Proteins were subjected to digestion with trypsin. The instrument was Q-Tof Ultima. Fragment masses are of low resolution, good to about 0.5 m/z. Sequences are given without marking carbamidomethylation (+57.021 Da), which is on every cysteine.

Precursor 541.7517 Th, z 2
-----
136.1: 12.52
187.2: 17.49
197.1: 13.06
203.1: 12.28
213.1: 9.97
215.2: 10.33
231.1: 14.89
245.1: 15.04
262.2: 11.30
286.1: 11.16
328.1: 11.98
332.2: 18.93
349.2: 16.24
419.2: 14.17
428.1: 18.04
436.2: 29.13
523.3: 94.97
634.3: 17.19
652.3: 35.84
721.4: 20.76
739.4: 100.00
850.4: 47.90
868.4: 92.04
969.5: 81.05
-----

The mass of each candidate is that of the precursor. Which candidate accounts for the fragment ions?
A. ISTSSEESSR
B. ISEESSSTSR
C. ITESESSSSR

C, namely ITESESSSSR.

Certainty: very high
Peak annotations: 187.2: a2+; 197.1: b2-H2O+; 215.2: b2+; 245.1: y2-NH3+; 262.2: y2+; 332.2: y3-NH3+; 349.2: y3+; 419.2: y4-NH3+; 436.2: y4+; 523.3: y5+; 634.3: y6-H2O+; 652.3: y6+; 721.4: y7-H2O+; 739.4: y7+; 850.4: y8-H2O+; 868.4: y8+; 969.5: y9+